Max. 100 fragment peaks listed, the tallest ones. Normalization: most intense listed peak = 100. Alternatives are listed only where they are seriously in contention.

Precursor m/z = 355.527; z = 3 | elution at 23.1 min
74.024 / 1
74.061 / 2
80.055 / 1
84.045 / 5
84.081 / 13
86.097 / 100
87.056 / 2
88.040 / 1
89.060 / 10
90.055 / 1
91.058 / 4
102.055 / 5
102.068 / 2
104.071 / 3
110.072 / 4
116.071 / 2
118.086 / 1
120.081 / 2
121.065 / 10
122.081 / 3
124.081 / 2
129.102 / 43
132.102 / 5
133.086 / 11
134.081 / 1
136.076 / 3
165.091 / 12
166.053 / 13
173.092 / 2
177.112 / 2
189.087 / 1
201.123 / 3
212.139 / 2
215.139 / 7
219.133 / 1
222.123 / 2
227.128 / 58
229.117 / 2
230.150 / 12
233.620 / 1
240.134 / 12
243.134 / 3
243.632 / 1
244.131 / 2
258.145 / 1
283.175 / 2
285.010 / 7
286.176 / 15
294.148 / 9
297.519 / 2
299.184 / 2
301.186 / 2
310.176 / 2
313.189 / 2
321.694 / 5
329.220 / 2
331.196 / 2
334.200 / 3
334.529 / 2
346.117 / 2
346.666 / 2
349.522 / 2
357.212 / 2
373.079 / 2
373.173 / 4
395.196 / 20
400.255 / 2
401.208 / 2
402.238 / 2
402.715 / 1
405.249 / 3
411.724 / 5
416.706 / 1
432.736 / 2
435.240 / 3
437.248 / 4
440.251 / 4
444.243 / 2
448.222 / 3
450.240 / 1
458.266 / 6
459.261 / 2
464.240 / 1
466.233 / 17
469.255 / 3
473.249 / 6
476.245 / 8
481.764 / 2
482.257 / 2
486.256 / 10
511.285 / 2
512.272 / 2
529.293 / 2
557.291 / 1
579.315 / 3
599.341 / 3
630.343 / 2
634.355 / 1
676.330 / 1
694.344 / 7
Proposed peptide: LEKDIATKM(ox) [0.99]
PTMs: oxidation on M9
Theoretical neutral mass: 1063.5583 Da
Explained intensity: 50%
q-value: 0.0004
From protein: GATOR2 complex protein MIOS (MIOS, Q9NXC5)
Taxon: Homo sapiens
Neutral mass: 1063.559 Da
Order taken from the database: none
Identified fragments:
imm(T)	74.061
imm(E-18)	84.045
imm(K-17)	84.081
imm(L/I)	86.097
imm(D)	88.040
imm(E)	102.055
y_1	166.053
b_3-18(2+)	177.112
a_2	215.139
y_2-64	230.150
y_4(2+)	233.620
b_2	243.134
b_4(2+)	243.632
internal-ATK-18	283.175
internal-IAT	286.176
y_2	294.148
internal-ATK	301.186
y_3-64	331.196
prec-18(3+)	349.522
internal-KDI	357.212
internal-EKD	373.173
y_3	395.196
y_4-64	402.238
y_7-18(2+)	402.715
y_7(2+)	411.724
y_8-64(2+)	444.243
y_4-18	448.222
y_4	466.233
y_8(2+)	476.245
b_4	486.256
y_5	579.315
b_5	599.341
y_6-64	630.343
y_6-18	676.330
y_6	694.344

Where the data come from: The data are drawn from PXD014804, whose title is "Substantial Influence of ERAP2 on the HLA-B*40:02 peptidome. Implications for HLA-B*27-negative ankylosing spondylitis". The sample under study is from Homo sapiens. These peptides were analyzed without prior protease digestion. Mass spectrometer Q Exactive, fragmentation HCD.